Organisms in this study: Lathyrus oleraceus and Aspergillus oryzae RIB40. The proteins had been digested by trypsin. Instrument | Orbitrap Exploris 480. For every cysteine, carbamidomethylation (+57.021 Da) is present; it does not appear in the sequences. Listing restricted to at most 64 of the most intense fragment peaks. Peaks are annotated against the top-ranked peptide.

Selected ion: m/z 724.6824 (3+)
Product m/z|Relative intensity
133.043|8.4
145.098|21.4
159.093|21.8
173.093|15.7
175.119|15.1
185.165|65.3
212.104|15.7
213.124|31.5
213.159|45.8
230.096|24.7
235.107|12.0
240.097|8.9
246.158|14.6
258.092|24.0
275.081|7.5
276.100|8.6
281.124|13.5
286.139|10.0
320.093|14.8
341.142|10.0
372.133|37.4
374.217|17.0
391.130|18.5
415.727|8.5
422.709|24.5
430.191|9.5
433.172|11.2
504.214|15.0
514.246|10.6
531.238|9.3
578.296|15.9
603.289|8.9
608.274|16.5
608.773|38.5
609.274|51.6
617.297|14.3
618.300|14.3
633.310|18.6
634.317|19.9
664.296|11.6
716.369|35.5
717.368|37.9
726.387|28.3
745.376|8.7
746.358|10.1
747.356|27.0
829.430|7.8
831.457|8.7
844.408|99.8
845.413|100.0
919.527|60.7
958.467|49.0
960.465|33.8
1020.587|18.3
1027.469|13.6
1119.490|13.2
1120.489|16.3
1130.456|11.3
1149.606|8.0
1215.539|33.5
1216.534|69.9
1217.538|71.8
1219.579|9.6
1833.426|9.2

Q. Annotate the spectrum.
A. {"133.043": "immonium C(cam)", "175.119": "y1", "185.165": "a2", "213.159": "b2", "246.158": "y2", "276.100": "GM[Oxidation]A internal", "286.139": "IDG internal", "320.093": "DGM[Oxidation] internal", "372.133": "PCN internal", "374.217": "y3", "391.130": "DGM[Oxidation]A internal", "422.709": "y7++", "608.274": "y10++", "633.310": "y5", "716.369": "b7", "747.356": "y6", "844.408": "y7", "845.413": "y7 13C", "958.467": "y8", "1215.539": "y10"}

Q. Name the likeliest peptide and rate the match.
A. {"LVIDGM[Oxidation]ALQPCNPNCVQAR": "confident"}

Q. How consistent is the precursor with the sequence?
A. -1.5 ppm, based on a calculated m/z of 724.6835.

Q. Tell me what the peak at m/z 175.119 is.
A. The ion at m/z 175.119 is y1, corresponding to the last residue (R), charge 1+.

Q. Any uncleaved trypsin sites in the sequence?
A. There are none.